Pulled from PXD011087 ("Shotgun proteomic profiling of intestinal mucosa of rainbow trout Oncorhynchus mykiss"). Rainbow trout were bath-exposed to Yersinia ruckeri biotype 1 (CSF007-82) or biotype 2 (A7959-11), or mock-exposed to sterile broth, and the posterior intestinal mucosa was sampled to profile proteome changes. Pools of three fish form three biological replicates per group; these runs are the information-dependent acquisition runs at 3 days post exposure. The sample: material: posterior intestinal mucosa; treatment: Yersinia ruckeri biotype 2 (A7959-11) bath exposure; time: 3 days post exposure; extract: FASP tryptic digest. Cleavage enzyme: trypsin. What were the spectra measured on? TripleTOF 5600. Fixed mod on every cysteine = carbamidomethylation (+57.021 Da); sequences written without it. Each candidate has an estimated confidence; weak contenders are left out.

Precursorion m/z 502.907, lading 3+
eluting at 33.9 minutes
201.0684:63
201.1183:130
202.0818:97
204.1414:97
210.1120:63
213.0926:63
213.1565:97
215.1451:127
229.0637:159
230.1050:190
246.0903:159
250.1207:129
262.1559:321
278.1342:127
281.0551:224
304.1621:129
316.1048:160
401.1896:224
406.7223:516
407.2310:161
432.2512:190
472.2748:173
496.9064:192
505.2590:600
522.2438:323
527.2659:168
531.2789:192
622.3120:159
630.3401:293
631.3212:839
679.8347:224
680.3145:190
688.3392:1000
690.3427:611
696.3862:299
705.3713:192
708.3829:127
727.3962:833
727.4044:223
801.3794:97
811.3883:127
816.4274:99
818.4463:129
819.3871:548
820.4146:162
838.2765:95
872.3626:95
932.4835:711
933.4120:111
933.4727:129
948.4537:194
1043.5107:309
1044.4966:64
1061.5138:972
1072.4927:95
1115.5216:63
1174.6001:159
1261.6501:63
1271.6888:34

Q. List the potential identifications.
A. MNSIELEEEERK
Confidence: 99%

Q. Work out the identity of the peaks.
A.
internal NS	202.0818
b2-NH3	229.0637
b2	246.0903
y6-H2O++	401.1896
y3	432.2512
p-H2O+++	496.9064
y8-H2O++	522.2438
y10-H2O++	622.3120
y10++	631.3212
y11-NH3++	679.8347
b6	688.3392
y5	690.3427
y6-H2O	801.3794
y6	819.3871
y7	932.4835
y8-H2O	1043.5107
y8-NH3	1044.4966
y8	1061.5138
y9	1174.6001
y10	1261.6501

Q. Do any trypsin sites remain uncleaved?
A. The missed-cleavage count is 1, with no cut after R11.

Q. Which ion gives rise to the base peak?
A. The signal at m/z 688.3392 is annotated b6: the first 6 residues (MNSIEL), charge 1+.